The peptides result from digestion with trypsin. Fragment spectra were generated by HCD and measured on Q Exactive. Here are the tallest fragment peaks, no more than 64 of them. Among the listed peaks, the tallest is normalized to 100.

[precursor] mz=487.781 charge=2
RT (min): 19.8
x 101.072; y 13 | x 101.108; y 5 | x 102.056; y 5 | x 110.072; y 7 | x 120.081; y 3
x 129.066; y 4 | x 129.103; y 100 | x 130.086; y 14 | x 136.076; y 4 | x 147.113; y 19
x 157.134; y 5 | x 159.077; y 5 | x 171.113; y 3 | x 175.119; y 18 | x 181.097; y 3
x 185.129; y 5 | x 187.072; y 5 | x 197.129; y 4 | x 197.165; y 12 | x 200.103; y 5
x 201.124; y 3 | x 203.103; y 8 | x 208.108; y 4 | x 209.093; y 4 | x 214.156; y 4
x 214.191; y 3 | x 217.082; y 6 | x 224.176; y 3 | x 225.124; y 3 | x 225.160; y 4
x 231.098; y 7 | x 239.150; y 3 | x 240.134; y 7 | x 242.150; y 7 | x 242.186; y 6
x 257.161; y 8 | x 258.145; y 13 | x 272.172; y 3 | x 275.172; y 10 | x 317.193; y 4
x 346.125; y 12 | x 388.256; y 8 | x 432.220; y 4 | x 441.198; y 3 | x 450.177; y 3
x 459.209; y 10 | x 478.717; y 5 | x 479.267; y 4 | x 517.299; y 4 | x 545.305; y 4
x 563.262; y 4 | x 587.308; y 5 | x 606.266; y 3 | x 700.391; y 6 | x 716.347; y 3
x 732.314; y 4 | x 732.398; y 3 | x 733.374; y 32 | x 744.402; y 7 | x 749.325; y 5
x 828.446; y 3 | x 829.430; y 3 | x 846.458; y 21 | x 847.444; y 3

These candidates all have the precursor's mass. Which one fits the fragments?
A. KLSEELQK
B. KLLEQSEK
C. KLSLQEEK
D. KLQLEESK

Result: A, KLSEELQK. The matched b and y ions number 10 for A, 5 for B, 5 for C and 5 for D.

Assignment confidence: 0.99
Assigned peaks:
y1: 147.113
y2: 275.172
y3: 388.256
y4: 517.299
y6: 733.374
y7: 846.458
b2: 242.186
b5: 587.308
b6: 700.391
b7: 828.446
y1-H2O: 129.103
y1-NH3: 130.086
y2-H2O: 257.161
y2-NH3: 258.145
y6-NH3: 716.347
y7-NH3: 829.430
b2-H2O: 224.176
b2-NH3: 225.160
a1: 101.108
a2: 214.191
precursor-NH3^2: 479.267
int. SEE: 346.125
int. LSEE: 459.209
immonium Q: 101.072
immonium E: 102.056